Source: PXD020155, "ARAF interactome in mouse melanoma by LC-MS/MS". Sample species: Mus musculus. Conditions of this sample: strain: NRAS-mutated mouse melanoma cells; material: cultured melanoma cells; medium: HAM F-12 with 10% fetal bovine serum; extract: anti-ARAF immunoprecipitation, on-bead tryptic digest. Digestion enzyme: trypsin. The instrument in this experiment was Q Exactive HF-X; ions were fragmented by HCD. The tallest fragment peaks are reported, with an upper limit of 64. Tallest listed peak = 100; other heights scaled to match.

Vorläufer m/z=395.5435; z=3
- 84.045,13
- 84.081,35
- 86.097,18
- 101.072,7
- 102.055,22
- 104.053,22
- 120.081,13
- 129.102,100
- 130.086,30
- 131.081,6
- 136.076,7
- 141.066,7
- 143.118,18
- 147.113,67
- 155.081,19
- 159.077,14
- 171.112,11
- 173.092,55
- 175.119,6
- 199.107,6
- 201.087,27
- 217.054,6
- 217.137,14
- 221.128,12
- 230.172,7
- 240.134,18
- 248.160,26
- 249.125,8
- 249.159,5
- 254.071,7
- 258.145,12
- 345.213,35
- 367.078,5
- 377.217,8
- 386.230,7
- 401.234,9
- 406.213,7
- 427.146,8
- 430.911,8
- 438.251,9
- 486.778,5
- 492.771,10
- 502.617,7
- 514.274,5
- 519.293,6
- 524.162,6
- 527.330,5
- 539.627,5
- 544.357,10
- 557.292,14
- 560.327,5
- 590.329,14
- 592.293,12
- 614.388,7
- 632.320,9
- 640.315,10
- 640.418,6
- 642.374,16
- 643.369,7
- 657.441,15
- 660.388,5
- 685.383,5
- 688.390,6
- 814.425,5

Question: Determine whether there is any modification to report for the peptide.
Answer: No, there is none to report.

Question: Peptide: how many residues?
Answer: 11 residues long.

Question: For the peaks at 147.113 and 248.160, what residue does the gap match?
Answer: The distance between the peaks is 101.047, which fits the residue mass of threonine (T), 101.048.

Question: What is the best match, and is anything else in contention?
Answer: AEGLEKPDPTK
Match confidence: 99%

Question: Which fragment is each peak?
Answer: 129.10 -> y1-H2O; 147.11 -> y1; 173.09 -> a2; 84.08 -> K-NH3 immonium; 345.21 -> y3; 130.09 -> y1-NH3; 201.09 -> b2; 248.16 -> y2; 102.06 -> E immonium; 86.10 -> L/I immonium; 557.29 -> y5; 84.05 -> E-H2O immonium; 492.77 -> y9^2; 814.43 -> y7; 685.38 -> y6